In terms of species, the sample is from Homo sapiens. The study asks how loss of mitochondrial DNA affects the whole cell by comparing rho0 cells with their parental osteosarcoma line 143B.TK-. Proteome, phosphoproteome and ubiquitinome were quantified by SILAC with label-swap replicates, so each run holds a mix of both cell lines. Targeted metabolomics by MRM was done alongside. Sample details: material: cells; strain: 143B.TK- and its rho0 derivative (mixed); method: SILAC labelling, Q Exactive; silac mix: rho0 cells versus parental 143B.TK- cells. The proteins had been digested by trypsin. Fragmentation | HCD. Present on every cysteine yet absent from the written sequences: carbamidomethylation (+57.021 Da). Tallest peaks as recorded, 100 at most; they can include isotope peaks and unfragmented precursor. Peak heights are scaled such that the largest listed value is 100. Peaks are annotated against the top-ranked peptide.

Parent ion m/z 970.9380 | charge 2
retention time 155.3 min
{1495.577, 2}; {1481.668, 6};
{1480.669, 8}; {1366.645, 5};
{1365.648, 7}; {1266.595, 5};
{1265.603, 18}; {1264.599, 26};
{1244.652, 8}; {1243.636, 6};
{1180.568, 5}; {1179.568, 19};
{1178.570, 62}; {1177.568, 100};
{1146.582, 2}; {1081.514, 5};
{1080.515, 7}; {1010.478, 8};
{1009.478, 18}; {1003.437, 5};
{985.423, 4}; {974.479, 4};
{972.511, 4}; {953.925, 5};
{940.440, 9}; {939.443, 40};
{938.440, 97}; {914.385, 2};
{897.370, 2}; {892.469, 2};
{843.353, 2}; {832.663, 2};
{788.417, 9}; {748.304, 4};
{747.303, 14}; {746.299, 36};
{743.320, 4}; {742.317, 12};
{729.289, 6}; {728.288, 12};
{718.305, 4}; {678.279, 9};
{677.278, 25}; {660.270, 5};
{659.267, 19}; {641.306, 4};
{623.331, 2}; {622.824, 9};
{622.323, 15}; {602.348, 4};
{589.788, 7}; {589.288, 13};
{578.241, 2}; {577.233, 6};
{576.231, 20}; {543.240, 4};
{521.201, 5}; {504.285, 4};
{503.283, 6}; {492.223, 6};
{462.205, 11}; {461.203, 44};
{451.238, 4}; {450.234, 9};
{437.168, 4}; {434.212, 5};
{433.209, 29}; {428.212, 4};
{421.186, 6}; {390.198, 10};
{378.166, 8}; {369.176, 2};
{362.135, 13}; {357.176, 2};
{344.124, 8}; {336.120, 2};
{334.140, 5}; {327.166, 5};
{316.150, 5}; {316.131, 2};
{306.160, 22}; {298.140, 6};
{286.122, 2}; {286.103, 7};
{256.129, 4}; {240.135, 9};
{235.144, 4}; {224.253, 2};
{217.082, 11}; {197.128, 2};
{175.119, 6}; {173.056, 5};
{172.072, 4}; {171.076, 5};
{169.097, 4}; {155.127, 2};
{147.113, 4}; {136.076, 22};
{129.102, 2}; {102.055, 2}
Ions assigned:
136.076  immonium Y
169.097  int(PA)
171.076  a2
175.119  y1
197.128  int(PV)
217.082  int(DT)
240.135  int(PAA)
256.129  int(SPA)
298.140  int(VDT-H2O)
306.160  y2
316.150  int(VDT)
327.166  int(SPAA)
334.140  a3
344.124  b3-H2O
357.176  int(TSPA)
362.135  b3
378.166  int(YVD)
421.186  y3
433.209  a4
434.212  a4 13C
437.168  int(SYAD)
461.203  b4
462.205  b4 13C
492.223  y4
576.231  b5
577.233  b5 13C
578.241  b5 13C2
589.288  y11(2+)
589.788  y11(2+) 13C
659.267  b6-H2O
660.270  b6-H2O 13C
677.278  b6
678.279  b6 13C
742.317  y6
743.320  y6 13C
746.299  b7-H2O
747.303  b7-H2O 13C
748.304  b7-H2O 13C2
843.353  b8-H2O
914.385  b9-H2O
938.440  y8
939.443  y8 13C
940.440  y8 13C2
985.423  b10-H2O
1003.437  b10
1009.478  y9
1010.478  y9 13C
1080.515  y10
1081.514  y10 13C
1177.568  y11
1178.570  y11 13C
1179.568  y11 13C2
1180.568  y11 13C3
1264.599  y12
1265.603  y12 13C
1365.648  y13
1366.645  y13 13C
1480.669  y14
1481.668  y14 13C
Hits:
1) (-17.03)-QSYVDTSPAAPVSYADMR [near certain, 99%]
Chemical formula: C84H125N21O30S
Monoisotopic mass: 1939.8622 Da
Matched intensity: 82%
Bond coverage: 13 of 17
From protein: Insulin receptor substrate 1 (IRS1, P35568)
Protein positions: 999-1016
Precursor neutral mass: 1939.861 Da
Residues the ladder does not order: Q1-Y3, P11-V12, S13-Y14